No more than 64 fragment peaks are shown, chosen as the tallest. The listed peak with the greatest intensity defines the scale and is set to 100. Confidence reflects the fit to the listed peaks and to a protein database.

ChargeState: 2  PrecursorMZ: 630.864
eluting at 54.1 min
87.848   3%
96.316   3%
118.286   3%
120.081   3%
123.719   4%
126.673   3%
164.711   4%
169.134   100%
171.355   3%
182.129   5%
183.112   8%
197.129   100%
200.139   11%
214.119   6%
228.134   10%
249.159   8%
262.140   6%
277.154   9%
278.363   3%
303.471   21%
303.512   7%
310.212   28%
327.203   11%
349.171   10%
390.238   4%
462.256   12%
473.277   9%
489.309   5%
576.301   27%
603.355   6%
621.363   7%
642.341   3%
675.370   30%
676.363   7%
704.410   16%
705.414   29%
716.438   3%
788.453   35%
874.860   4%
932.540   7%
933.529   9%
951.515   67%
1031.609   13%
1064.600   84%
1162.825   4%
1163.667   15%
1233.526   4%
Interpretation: PVIYLVNLSDK (secure)
Mods: none; Bond coverage: 9 of 10; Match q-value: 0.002; Precursor neutral mass: 1259.713 Da
Annotation: {"262.140": "y2", "349.171": "y3", "462.256": "y4", "576.301": "y5", "675.370": "y6", "788.453": "y7", "951.515": "y8", "1064.600": "y9", "1163.667": "y10", "197.129": "b2", "310.212": "b3", "473.277": "b4", "169.134": "a2", "200.139": "internal NL-CO", "214.119": "internal VN", "228.134": "internal NL", "249.159": "internal IY-CO", "277.154": "internal IY", "327.203": "internal LVN", "390.238": "internal IYL", "489.309": "internal VIYL"}

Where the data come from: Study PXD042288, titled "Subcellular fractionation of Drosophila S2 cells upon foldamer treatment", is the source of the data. Organism: Drosophila melanogaster. Sample details: material: cultured cells; medium: Schneider's Drosophila medium; time: 48 h. The protein sample was treated with trypsin for digestion. The spectra come from Q Exactive HF, and fragmentation was by HCD.